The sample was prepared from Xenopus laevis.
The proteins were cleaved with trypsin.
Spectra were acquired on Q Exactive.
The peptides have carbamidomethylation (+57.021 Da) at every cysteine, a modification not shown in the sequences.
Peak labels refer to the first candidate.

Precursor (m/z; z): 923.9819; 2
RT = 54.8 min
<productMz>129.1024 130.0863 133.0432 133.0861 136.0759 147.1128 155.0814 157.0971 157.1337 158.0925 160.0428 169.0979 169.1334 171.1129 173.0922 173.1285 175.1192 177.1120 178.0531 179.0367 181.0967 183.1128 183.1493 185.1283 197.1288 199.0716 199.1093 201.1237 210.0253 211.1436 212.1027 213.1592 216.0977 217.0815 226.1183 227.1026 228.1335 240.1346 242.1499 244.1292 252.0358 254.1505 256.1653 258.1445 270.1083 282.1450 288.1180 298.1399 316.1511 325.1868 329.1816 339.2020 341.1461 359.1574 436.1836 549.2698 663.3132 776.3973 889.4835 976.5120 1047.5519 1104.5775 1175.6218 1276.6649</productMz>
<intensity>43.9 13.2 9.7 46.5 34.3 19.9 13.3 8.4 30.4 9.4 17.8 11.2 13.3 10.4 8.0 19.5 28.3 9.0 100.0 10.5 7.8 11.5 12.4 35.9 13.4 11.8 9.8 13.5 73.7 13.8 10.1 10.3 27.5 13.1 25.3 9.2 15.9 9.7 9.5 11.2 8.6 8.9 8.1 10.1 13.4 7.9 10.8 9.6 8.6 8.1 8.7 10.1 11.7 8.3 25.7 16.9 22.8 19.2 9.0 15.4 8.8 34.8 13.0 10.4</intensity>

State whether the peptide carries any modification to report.
No, there is none to report.

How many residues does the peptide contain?
18 residues.

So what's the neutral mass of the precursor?
The value is 1845.949 Da, the product of (m/z − 1.00728) and 2.

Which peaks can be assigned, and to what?
y1 +K = 147.1128, y3 +CE = 436.1836, y4 +L = 549.2698, y5 +N = 663.3132, y6 +L = 776.3973, y7 +L = 889.4835, y8 +S = 976.5120, y9 +A = 1047.5519, y10 +G = 1104.5775, y12 +TA = 1276.6649, b2 +AL = 185.1283, y1-18 = 129.1024, y1-17 = 130.0863, y2-18 = 258.1445, a2 = 157.1337, GAS internal = 216.0977, ATA-18 internal = 226.1183, ATA internal = 244.1292, DTA-18 internal = 270.1083, DTA internal = 288.1180, VDT-18 internal = 298.1399, VDT internal = 316.1511, GASL internal = 329.1816, imm(C(cam)) = 133.0432

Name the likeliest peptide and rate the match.
ALVDTATAGASLLNLCEK
Estimated confidence: firm, 99%

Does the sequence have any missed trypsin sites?
Count: 0.

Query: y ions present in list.
y1, y3, y4, y5, y6, y7, y8, y9, y10 and y12.

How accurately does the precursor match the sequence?
Error in ppm: -0.7 (calculated m/z 923.9826).